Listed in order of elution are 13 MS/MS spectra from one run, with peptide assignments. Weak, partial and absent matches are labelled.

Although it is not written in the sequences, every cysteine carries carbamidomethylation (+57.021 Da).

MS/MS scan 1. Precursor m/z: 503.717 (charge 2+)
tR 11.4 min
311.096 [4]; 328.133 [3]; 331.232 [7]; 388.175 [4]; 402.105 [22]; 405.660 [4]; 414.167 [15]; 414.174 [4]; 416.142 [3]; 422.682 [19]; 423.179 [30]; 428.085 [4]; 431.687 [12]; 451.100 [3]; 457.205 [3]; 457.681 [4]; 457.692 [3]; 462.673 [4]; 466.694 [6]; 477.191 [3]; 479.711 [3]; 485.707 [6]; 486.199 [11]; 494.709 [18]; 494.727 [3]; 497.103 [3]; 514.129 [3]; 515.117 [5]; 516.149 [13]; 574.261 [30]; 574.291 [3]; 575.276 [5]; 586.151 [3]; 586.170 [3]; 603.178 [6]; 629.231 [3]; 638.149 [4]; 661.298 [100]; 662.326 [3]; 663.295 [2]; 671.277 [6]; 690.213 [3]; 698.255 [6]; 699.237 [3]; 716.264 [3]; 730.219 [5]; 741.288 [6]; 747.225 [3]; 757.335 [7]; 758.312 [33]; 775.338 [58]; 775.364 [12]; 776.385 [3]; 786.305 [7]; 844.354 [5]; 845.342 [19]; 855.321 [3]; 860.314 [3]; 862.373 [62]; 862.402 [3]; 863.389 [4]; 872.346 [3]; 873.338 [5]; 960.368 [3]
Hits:
1. GSSNSY[Phospho]AIK: 99%
Formula: C39H64N11O18P
Fragment ions: y3 = 331.232 | y6^2 = 388.175 | int SY[Phospho]A = 402.105 | b5-NH3 = 416.142 | y7-H2O^2 = 422.682 | y7-NH3^2 = 423.179 | y7^2 = 431.687 | y8-NH3^2 = 466.694 | p-H2O^2 = 494.709 | int NSY[Phospho]A = 516.149 | y4 = 574.261 | y5 = 661.298 | b7-NH3 = 730.219 | b7 = 747.225 | y6-H2O = 757.335 | y6-NH3 = 758.312 | y6 = 775.338 | y7-H2O = 844.354 | y7-NH3 = 845.342 | b8 = 860.314 | y7 = 862.373

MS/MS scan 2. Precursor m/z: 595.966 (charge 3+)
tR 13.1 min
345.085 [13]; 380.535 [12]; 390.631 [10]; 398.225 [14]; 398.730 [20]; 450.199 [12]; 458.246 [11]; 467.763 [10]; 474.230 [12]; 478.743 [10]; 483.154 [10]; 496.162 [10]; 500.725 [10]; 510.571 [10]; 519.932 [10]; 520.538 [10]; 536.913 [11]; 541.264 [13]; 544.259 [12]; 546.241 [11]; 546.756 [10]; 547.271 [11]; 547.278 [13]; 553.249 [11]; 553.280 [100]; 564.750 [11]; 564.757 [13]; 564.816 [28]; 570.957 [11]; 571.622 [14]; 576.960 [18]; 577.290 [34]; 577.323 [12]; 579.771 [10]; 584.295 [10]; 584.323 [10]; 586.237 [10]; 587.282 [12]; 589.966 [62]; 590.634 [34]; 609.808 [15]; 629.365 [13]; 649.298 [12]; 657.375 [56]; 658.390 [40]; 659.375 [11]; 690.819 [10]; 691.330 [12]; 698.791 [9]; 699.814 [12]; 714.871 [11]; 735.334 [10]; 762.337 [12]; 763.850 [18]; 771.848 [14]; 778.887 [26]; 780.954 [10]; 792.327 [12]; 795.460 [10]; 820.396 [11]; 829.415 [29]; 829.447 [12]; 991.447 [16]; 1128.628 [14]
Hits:
1. GATY[Phospho]GKPVHHGVNQLK: 99%
Formula: C76H121N24O24P
Fragment ions: y7^2 = 398.225 | y8-NH3^2 = 458.246 | y14^3 = 553.280 | b10^2 = 564.750 | y10^2 = 564.816 | y15^3 = 576.960 | y15^3 iso1 = 577.290 | p-H2O^3 = 589.966 | y12^2 = 657.375 | y6 = 658.390 | b13-H2O^2 = 690.819 | b13^2 = 699.814 | b14^2 = 763.850 | y13^2 = 778.887 | y7 = 795.460 | b15^2 = 820.396 | y14^2 = 829.415 | b9 = 991.447 | y10 = 1128.628

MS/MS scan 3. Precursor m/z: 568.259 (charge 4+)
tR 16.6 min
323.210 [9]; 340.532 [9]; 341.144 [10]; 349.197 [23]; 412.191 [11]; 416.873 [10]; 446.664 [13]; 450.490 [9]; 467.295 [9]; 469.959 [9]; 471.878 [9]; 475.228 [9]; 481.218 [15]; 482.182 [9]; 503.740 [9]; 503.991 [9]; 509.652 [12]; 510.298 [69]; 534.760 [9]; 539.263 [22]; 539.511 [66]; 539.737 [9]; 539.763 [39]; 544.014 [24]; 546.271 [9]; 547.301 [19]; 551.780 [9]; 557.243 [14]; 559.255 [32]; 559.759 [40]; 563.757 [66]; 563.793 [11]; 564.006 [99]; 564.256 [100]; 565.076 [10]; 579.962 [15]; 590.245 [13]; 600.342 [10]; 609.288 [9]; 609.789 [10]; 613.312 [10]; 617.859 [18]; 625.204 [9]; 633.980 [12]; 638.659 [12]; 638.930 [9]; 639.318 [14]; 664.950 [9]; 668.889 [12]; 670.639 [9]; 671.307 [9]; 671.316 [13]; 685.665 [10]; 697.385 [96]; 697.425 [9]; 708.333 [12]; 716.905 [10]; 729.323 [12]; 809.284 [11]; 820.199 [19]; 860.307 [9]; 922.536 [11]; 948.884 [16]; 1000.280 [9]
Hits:
1. EEDCHS[Phospho]PTSKPPKPDQPLK: 90%
Formula: C93H149N26O36PS
Fragment ions: int KPP = 323.210 | y9^3 = 340.532 | int PDQ = 341.144 | y6^2 = 349.197 | y4-H2O = 467.295 | y17^4 = 503.740 | y17^4 iso1 = 503.991 | b8-H2O^2 = 509.652 | y9^2 = 510.298 | p-H2O^4 = 563.757 | p-NH3^4 = 564.006 | p-NH3^4 iso1 = 564.256 | y5 = 600.342 | y11^2 = 617.859 | y17^3 = 671.316 | y6 = 697.385 | y13^2 = 716.905 | b6-H2O = 820.199 | y8 = 922.536 | b16-NH3^2 = 948.884

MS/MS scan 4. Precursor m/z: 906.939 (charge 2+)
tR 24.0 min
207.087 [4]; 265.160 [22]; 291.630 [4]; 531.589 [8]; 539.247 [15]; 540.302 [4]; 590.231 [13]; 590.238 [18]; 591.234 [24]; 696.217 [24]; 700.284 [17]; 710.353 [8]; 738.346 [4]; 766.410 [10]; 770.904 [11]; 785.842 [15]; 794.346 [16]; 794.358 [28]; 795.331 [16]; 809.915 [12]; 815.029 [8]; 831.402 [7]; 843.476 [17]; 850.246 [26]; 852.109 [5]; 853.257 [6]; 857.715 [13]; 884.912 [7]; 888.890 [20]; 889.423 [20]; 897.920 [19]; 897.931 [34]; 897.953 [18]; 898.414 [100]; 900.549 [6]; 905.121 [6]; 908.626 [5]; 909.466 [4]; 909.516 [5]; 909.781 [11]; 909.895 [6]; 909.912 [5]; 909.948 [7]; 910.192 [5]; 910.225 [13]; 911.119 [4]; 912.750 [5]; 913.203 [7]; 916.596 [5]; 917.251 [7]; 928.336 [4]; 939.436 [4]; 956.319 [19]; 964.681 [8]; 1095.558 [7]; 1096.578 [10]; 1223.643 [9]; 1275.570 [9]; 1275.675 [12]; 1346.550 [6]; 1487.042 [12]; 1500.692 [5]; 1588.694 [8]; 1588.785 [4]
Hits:
1. KPSPQEVSELQATY[Phospho]R: 90%
Formula: C75H122N21O29P
Fragment ions: int PSPQE = 539.247 | y4 = 590.231 | y5-H2O = 700.284 | b7 = 766.410 | y13-NH3^2 = 785.842 | y13^2 = 794.358 | p-H2O^2 = 897.920 | p-NH3^2 = 898.414 | b10 = 1095.558 | b11 = 1223.643 | y10 = 1275.570 | y12 = 1500.692

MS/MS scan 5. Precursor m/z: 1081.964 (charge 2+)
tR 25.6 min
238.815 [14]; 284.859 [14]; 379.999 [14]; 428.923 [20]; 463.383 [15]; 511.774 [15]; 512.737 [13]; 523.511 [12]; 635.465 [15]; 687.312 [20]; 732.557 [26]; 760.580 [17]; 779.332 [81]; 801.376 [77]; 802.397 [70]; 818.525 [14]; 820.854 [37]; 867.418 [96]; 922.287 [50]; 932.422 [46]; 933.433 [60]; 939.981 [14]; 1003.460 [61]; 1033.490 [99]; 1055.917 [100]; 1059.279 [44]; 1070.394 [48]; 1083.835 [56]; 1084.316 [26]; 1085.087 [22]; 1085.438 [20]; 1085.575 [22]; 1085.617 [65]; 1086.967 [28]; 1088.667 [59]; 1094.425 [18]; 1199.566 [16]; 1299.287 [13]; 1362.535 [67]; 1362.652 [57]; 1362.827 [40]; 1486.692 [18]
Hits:
1. SSNREY[Phospho]ETLAMPEGSQAGR: 20%
2. SSNREYET[Phospho]LAMPEGSQAGR: 15%
3. S[Phospho]SNREYETLAMPEGSQAGR: 15%
4. SS[Phospho]NREYETLAMPEGSQAGR: 10%
5. something unlisted: 40%
The site of the modification is ambiguous.
Fragment ions, taking the likeliest candidate: y7-NH3 = 687.312 | y8 = 801.376 | y9 = 932.422 | y10 = 1003.460 | y12-H2O = 1199.566 | b11 = 1362.535

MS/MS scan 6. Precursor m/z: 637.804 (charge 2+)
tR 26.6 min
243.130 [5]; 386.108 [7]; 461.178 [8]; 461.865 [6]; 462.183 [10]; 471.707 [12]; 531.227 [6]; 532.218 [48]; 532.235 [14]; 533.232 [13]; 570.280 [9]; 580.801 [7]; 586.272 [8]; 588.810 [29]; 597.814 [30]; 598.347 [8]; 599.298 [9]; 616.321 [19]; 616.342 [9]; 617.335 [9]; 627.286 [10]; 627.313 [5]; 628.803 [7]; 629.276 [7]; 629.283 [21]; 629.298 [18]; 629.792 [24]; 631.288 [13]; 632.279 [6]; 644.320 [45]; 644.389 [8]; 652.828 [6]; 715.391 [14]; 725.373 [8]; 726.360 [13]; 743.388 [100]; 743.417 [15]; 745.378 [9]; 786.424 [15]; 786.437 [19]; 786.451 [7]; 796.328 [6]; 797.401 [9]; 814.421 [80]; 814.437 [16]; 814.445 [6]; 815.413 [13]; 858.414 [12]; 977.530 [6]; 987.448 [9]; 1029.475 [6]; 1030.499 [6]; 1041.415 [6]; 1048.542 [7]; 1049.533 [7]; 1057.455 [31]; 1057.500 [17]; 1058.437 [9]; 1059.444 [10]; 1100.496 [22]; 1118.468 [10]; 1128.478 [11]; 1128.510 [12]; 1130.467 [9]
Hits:
1. RMENLVAY[Phospho]AK: 99%
Formula: C52H88N15O18PS
Fragment ions: y3 = 461.178 | b4 = 531.227 | y4 = 532.218 | p-H3PO4^2 = 588.810 | a5 = 616.321 | b5-NH3 = 627.286 | p-H2O^2 = 628.803 | p-NH3^2 = 629.283 | y5 = 631.288 | b5 = 644.320 | a6 = 715.391 | b6-H2O = 725.373 | b6-NH3 = 726.360 | b6 = 743.388 | b7-NH3 = 797.401 | b7 = 814.421 | y7 = 858.414 | y8 = 987.448 | b8 = 1057.455 | y9-H2O = 1100.496 | b9 = 1128.478

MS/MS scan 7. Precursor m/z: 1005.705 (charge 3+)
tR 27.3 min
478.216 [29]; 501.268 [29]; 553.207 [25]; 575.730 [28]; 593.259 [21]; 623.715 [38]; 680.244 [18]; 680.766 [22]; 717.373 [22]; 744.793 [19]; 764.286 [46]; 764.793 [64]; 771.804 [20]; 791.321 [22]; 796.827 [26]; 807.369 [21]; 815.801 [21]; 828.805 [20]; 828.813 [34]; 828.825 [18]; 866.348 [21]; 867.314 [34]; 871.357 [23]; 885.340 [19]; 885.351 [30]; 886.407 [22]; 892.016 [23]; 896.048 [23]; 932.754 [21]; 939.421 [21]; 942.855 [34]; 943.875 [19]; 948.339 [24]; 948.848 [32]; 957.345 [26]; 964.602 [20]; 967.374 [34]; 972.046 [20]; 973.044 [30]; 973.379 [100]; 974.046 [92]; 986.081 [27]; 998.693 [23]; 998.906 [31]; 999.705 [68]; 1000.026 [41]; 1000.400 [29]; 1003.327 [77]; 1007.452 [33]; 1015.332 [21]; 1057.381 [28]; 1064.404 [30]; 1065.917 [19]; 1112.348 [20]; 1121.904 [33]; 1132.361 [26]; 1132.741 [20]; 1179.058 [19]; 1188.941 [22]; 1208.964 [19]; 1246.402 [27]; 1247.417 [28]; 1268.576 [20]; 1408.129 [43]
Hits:
1. HSTSPSLDSEY[Phospho]NEELNEDDS[Phospho]QSDEK: 40%
2. HSTS[Phospho]PSLDSEYNEELNEDDS[Phospho]QSDEK: 15%
3. HSTSPS[Phospho]LDSEYNEELNEDDS[Phospho]QSDEK: 10%
4. HSTSPSLDS[Phospho]EYNEELNEDDS[Phospho]QSDEK: 5%
5. something unlisted: 30%
The site of the modification is ambiguous.
Fragment ions, taking the likeliest candidate: y4 = 478.216 | y10^2 = 623.715 | y11^2 = 680.244 | b13^2 = 764.286 | b13^2 iso1 = 764.793 | b8-H2O = 807.369 | b14^2 = 828.805 | b15^2 = 885.351 | p-H3PO4^3 = 973.044 | p-H3PO4^3 iso1 = 973.379 | p-H2O^3 = 999.705 | p-NH3^3 = 1000.026 | y8 = 1003.327 | b18^2 = 1064.404 | b19^2 = 1121.904 | y9 = 1132.361 | y10 = 1246.402

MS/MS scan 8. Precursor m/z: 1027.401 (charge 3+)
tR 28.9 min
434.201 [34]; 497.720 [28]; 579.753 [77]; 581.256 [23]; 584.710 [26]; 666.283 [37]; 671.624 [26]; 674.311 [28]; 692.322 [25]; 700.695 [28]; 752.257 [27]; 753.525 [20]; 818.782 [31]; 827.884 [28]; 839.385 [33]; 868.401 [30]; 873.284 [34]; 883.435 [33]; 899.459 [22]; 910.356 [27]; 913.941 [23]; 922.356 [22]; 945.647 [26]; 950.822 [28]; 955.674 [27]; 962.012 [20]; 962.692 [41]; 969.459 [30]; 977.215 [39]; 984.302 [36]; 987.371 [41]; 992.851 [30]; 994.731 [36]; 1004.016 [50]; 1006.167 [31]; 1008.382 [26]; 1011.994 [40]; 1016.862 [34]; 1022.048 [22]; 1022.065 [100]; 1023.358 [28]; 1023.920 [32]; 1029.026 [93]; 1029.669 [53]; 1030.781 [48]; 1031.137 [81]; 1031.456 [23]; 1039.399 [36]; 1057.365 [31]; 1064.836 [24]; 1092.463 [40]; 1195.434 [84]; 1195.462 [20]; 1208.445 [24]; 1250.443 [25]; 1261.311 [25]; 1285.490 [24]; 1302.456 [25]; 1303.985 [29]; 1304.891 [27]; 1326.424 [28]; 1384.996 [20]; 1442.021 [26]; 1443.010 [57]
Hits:
1. VVDYSQFQESDDADEDY[Phospho]GRDS[Phospho]GPPTK: 50%
2. VVDYSQFQESDDADEDY[Phospho]GRDSGPPT[Phospho]K: 25%
3. VVDYSQFQES[Phospho]DDADEDYGRDS[Phospho]GPPTK: 5%
4. something unlisted: 20%
The site of the modification is ambiguous.
Fragment ions, taking the likeliest candidate: y9^2 = 497.720 | y6 = 666.283 | b6-H2O = 674.311 | b6 = 692.322 | b7 = 839.385 | y17^2 = 992.851 | p-H3PO4^3 = 994.731 | y18-H3PO4^2 = 1008.382 | y18^2 = 1057.365 | y21-NH3^2 = 1250.443

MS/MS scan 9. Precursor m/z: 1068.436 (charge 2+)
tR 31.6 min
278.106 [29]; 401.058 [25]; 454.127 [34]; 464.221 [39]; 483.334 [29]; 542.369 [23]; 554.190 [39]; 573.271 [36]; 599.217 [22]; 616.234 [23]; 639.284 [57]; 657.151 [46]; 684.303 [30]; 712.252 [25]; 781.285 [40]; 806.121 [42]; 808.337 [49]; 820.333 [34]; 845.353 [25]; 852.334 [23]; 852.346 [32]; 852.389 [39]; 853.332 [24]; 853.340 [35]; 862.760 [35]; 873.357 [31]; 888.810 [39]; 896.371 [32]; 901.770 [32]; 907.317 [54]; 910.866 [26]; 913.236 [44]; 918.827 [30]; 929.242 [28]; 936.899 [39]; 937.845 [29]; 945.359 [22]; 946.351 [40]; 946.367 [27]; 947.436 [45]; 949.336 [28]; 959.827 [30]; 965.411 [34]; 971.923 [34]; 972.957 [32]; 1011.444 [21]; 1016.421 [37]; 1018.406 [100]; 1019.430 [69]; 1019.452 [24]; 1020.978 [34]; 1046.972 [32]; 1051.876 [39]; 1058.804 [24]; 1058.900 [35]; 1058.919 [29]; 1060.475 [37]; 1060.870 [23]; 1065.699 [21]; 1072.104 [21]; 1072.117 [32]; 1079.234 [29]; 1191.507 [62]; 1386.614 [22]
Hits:
1. SEPMGNAEEPEIPYSY[Phospho]SR: 35%
2. SEPMGNAEEPEIPY[Phospho]SYSR: 20%
3. something unlisted: 45%
The site of the modification is ambiguous.
Fragment ions, taking the likeliest candidate: b6-NH3 = 599.217 | b6 = 616.234 | y6 = 852.334 | y6 iso1 = 853.332 | b9 = 945.359 | y7 = 965.411 | p-H3PO4^2 = 1019.452 | y9 = 1191.507

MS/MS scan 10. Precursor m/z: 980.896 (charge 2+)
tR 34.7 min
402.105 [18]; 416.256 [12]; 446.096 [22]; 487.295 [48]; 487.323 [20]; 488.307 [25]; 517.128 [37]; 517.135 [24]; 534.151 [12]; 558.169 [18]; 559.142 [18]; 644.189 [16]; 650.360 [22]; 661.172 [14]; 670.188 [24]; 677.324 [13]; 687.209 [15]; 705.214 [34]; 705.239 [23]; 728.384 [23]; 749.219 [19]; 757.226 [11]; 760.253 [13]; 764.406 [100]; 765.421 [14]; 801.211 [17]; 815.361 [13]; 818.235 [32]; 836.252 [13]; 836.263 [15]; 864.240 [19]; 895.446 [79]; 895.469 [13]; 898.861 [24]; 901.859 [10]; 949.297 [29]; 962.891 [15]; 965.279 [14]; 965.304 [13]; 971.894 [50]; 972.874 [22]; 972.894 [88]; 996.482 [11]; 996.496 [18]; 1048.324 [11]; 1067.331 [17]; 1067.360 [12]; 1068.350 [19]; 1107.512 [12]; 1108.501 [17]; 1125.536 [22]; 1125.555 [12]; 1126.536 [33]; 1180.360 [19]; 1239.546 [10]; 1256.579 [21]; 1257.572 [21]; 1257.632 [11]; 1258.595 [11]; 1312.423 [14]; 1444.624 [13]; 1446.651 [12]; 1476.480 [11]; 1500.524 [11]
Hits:
1. SAY[Phospho]DSTMETMNYAQIR: 99%
Formula: C78H122N21O32PS2
Fragment ions: b3 = 402.105 | y3 = 416.256 | int Y[Phospho]DS = 446.096 | y4 = 487.295 | b4 = 517.135 | y5 = 650.360 | b6-H2O = 687.209 | b6 = 705.214 | y6 = 764.406 | b7-H2O = 818.235 | b7 = 836.252 | y7 = 895.446 | y14^2 = 901.859 | b8 = 965.304 | p-H2O^2 = 971.894 | y8 = 996.496 | b9-H2O = 1048.324 | y9-H2O = 1107.512 | y9-NH3 = 1108.501 | y9 = 1125.536 | y10-NH3 = 1239.546 | y10 = 1256.579 | y10 iso1 = 1257.572

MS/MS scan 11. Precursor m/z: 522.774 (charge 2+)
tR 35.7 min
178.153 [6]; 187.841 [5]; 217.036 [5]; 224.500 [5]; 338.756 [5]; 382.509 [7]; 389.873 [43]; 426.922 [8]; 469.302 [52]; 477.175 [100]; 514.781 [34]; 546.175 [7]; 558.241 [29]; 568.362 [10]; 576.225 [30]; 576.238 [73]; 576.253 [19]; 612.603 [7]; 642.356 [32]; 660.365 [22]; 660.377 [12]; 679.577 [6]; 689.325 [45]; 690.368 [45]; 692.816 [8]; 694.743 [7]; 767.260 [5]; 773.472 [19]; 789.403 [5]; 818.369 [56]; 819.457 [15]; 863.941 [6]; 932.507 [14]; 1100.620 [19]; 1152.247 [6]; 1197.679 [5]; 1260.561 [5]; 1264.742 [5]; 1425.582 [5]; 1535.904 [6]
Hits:
1. LLEIVSY[Phospho]K: 98%
Formula: C46H78N9O16P
Fragment ions: b4 = 469.302 | y3 = 477.175 | b5 = 568.362 | y4 = 576.238 | y5 = 689.325 | y6 = 818.369

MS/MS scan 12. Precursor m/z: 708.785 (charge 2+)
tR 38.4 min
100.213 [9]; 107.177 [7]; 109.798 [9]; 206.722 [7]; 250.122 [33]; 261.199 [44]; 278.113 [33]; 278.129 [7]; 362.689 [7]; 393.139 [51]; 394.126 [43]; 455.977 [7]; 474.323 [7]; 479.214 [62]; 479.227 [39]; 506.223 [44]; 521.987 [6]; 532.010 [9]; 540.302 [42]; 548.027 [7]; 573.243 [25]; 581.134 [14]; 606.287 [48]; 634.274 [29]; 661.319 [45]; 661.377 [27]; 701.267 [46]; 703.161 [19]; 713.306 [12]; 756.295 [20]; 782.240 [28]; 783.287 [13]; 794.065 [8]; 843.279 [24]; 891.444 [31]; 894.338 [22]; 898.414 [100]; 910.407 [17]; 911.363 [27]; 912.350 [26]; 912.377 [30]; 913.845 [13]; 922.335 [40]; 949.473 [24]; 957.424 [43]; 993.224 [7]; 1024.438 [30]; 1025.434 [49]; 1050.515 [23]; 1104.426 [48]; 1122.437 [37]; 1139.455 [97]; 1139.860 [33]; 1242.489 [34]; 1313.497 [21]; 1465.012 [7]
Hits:
1. NYDIQY[Phospho]FSMR: 90%
Formula: C60H86N15O21PS
Fragment ions: b2 = 278.113 | b3 = 393.139 | b4 = 506.223 | y5 = 783.287 | y7 = 1024.438 | y8-NH3 = 1122.437 | y8 = 1139.455

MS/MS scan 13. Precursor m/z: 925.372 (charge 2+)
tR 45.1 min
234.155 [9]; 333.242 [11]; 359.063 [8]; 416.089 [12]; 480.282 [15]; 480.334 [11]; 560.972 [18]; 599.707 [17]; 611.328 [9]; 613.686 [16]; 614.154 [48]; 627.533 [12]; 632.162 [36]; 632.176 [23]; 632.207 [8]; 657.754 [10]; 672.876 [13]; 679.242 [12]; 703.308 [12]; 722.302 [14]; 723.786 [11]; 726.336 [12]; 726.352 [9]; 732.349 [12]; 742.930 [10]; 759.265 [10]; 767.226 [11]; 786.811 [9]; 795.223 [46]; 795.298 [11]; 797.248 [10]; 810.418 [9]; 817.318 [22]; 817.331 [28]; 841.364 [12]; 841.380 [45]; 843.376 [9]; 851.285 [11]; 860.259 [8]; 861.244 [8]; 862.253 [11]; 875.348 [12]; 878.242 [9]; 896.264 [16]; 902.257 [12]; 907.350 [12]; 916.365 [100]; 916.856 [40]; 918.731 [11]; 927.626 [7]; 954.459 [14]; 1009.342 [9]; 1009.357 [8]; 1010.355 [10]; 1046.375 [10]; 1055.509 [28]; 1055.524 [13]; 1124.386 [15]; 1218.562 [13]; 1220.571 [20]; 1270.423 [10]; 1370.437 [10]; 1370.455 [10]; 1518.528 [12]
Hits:
1. TDGDY[Phospho]YTLDDMFVSK: 99%
Formula: C78H113N16O32PS
Fragment ions: int DY[Phospho] = 359.063 | int GDY[Phospho] = 416.089 | y4 = 480.282 | y5 = 611.328 | b5-H2O = 614.154 | b5 = 632.162 | y11-H2O^2 = 722.302 | y6 = 726.352 | a6 = 767.226 | b6 = 795.223 | y13^2 = 817.331 | y7 = 841.380 | p-H2O^2 = 916.365 | p-NH3^2 = 916.856 | y8 = 954.459 | b8 = 1009.357 | b8 iso1 = 1010.355 | y9 = 1055.509 | b9 = 1124.386 | b11 = 1370.455

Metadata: The analysed material came from Homo sapiens. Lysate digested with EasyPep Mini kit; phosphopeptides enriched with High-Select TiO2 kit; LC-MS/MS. Recorded for this sample: strain: HEK293T; material: cell lysate; extract: TiO2 phosphopeptide enrichment. Protease used: trypsin.